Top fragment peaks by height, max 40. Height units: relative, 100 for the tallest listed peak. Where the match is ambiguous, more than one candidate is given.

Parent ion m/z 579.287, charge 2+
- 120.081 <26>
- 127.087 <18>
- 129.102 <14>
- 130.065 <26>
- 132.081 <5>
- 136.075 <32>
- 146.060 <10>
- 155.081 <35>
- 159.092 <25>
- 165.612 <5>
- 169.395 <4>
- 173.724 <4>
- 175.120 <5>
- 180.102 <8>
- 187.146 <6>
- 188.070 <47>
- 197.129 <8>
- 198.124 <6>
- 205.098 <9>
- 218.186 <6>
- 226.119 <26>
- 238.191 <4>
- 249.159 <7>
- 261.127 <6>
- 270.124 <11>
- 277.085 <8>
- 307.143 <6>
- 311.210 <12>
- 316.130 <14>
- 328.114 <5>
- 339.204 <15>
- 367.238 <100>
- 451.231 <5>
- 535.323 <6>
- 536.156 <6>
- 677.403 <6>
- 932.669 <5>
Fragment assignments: 205.10 = y(1), 155.08 = b(2), 226.12 = b(3), 451.23 = b(6), 677.40 = b(8), 316.13 = y(2)-H2O, 127.09 = a(2), 198.12 = a(3), 339.20 = PGAI internal, 159.09 = imm(W)
Call: GPAPGAILM(ox)EW
Assignment confidence: 0.99
Elemental formula: C53H80N12O15S
Calculated monoisotopic mass: 1156.5587 Da
Explained intensity: 29%
Bond coverage: 5 of 10
Precursor neutral mass: 1156.559 Da
Specificity: one end was not made by the enzyme
Residues whose order the peaks leave open: G1-P2, P4-A6, M9-E10

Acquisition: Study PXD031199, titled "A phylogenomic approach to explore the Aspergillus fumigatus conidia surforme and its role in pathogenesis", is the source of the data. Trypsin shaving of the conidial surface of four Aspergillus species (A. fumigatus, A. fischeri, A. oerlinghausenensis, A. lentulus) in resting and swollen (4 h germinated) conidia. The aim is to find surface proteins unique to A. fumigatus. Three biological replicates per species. The sample: material: conidial surface peptides (trypsin shaving); medium: potato dextrose agar. The protein sample was treated with trypsin for digestion. Measured on Q Exactive HF.